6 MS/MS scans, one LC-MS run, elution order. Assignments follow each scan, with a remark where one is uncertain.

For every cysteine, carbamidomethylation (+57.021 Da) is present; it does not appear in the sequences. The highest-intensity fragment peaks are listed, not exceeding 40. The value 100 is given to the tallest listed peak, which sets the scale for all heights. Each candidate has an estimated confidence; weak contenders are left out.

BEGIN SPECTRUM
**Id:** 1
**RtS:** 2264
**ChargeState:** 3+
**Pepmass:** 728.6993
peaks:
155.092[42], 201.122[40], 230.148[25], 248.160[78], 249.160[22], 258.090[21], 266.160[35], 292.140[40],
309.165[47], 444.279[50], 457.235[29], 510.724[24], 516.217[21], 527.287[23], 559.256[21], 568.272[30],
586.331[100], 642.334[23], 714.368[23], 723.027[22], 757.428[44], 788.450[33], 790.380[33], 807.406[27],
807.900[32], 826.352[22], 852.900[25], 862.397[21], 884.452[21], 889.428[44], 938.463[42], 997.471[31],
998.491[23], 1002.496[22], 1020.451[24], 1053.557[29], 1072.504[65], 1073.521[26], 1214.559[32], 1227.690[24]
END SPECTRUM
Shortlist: unassigned

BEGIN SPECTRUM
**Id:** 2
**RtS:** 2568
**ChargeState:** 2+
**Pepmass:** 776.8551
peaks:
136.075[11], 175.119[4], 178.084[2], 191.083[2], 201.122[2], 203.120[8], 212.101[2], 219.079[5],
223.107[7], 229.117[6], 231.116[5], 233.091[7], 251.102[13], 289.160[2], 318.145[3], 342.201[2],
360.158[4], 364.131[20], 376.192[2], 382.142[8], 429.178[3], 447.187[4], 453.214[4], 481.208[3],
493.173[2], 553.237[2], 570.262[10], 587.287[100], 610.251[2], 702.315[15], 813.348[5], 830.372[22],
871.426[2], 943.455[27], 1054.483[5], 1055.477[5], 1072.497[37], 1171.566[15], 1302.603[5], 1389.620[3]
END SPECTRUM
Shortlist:
* YSMVELQDPNSNR, probability 0.99
PTMs: none | Formula: C64H101N19O24S | Calculated mass: 1551.6988 Da | Intensity explained: 96%
Fragment matches: 587.287 is y5, 1072.497 is y9, 943.455 is y8, 830.372 is y7, 364.131 is b3-H2O, 1171.566 is y10, 702.315 is y6, 251.102 is b2, 136.075 is immonium Y, 570.262 is y5-NH3, 203.120 is MV-CO internal, 382.142 is b3, 233.091 is b2-H2O, 223.107 is a2, 229.117 is VE internal, 1055.477 is y9-NH3, 813.348 is y7-NH3, 219.079 is SM internal, 1054.483 is y9-H2O, 231.116 is MV internal, 1302.603 is y11, 360.158 is MVE internal, 447.187 is SMVE internal, 453.214 is a4, 175.119 is y1, 318.145 is SMV internal, 481.208 is b4, 376.192 is y3, 610.251 is b5, 201.122 is VE-CO internal, 289.160 is y2, 342.201 is VEL internal, 191.083 is SM-CO internal, 212.101 is PN internal

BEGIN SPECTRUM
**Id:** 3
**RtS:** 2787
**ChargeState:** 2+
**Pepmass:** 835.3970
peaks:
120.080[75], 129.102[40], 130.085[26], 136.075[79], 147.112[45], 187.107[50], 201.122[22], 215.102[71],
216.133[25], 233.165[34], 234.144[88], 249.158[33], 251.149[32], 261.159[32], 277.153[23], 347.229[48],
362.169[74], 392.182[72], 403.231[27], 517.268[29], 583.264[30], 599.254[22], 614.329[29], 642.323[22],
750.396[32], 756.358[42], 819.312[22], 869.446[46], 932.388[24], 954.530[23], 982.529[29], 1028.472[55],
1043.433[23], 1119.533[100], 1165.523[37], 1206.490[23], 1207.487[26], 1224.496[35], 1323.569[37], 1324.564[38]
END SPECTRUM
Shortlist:
* LYDLHGDCSYVLSK, probability 0.99
PTMs: only the fixed ones | Formula: C74H112N18O24S | Calculated mass: 1668.7818 Da | Intensity explained: 55%
Fragment matches: 234.144 is y2, 136.075 is immonium Y, 392.182 is b3, 1028.472 is y9, 347.229 is y3, 147.112 is y1, 129.102 is y1-H2O, 1324.564 is b11 isotope, 1165.523 is y10, 1323.569 is b11, 1224.496 is b10, 249.158 is a2, 251.149 is LH internal, 583.264 is y10 2+, 614.329 is a5, 1207.487 is b10-H2O isotope, 130.085 is y1-NH3, 216.133 is y2-H2O, 1043.433 is b9-H2O, 1206.490 is b10-H2O, 277.153 is b2, 642.323 is b5, 201.122 is LS internal

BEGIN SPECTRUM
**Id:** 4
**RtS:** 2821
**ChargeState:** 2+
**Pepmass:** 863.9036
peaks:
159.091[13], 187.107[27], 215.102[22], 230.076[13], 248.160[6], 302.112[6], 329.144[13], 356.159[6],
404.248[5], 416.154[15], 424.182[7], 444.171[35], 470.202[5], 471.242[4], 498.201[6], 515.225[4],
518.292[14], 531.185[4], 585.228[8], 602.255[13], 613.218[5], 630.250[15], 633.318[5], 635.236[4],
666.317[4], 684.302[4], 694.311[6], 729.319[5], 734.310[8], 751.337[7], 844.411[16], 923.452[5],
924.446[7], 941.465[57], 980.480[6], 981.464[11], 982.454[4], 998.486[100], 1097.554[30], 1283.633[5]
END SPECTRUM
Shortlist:
* DVNDWVGPPNDNGVTK, probability 0.99
PTMs: none | Formula: C74H111N21O27 | Calculated mass: 1725.7958 Da | Intensity explained: 87%
Fragment matches: 998.486 is y10, 941.465 is y9, 444.171 is b4, 1097.554 is y11, 187.107 is a2, 215.102 is b2, 844.411 is y8, 416.154 is NDW internal, 630.250 is b5, 518.292 is y5, 159.091 is immonium W, 230.076 is ND internal, 602.255 is a5, 329.144 is b3, 981.464 is y10-NH3, 924.446 is y9-NH3, 424.182 is PPND internal, 302.112 is DW internal, 248.160 is y2, 980.480 is y10-H2O, 729.319 is b6, 923.452 is y9-H2O, 404.248 is y4, 633.318 is y6, 1283.633 is y12, 613.218 is b5-NH3, 515.225 is VNDW internal

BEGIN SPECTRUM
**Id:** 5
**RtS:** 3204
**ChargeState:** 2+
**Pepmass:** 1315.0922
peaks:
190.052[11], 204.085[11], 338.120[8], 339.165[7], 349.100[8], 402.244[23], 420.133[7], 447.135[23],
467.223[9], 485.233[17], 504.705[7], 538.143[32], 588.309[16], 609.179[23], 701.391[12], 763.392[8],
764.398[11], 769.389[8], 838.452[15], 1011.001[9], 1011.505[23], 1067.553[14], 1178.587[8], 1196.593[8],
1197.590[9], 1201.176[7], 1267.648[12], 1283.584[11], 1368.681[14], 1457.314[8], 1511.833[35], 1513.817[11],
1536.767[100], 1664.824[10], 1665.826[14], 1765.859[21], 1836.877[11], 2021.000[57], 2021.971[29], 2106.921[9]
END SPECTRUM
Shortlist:
* [Acetyl]-M[Oxidation]MCGAPSATQPATAETQHIADQVR, probability 0.80
* [Acetyl]-MM[Oxidation]CGAPSATQPATAETQHIADQVR, probability 0.20
Positional isomers that this scan does not fully resolve.
Fragment matches (top candidate): 1536.767 is y14, 2021.000 is y19, 538.143 is b4, 609.179 is b5, 402.244 is y3, 1765.859 is y16, 485.233 is PSATQ internal, 588.309 is y5, 838.452 is y7, 1368.681 is y12, 1665.826 is y15 isotope, 1067.553 is y9, 701.391 is y6, 190.052 is b1, 1664.824 is y15, 1011.001 is y19 2+, 1197.590 is y10 isotope, 349.100 is MCG internal, 1196.593 is y10, 1178.587 is y10-H2O, 420.133 is MCGA internal

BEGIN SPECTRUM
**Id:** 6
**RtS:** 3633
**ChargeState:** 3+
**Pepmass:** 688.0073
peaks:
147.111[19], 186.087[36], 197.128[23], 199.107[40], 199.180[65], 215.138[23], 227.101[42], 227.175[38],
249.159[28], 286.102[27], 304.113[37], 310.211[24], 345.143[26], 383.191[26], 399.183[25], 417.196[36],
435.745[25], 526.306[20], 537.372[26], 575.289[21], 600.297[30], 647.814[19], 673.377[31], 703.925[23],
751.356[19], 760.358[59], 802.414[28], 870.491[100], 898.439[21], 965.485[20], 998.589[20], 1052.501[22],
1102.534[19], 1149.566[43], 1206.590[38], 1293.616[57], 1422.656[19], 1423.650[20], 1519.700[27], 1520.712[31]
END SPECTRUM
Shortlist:
* LIANMPESGPSYEFHLTR, probability 0.99
PTMs: none | Formula: C92H140N24O28S | Calculated mass: 2060.9990 Da | Intensity explained: 58%
Fragment matches: 199.180 is a2, 760.358 is y13 2+, 1293.616 is y11, 1149.566 is y9, 227.101 is PE internal, 199.107 is PE-CO internal, 1206.590 is y10, 227.175 is b2, 186.087 is AN internal, 673.377 is y5, 1520.712 is y13 isotope, 802.414 is y6, 1519.700 is y13, 215.138 is LT internal, 197.128 is LT-H2O internal, 1052.501 is y8, 575.289 is y9 2+, 526.306 is y4, 965.485 is y7, 1423.650 is y12 isotope, 751.356 is y13-H2O 2+, 1422.656 is y12

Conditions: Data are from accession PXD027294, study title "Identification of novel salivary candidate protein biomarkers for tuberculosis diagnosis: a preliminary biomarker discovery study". The sample was taken from Homo sapiens. Saliva from people presenting with symptoms suggestive of tuberculosis was profiled by label-free shotgun proteomics to find candidate diagnostic protein biomarkers. Eleven confirmed TB cases were age-matched with eleven patients with other respiratory diseases, and pooled TB and non-TB samples were also run. Recorded for this sample: material: saliva. Protease for the digest: trypsin. The mass spectrometer used was Q Exactive, with HCD as the fragmentation method.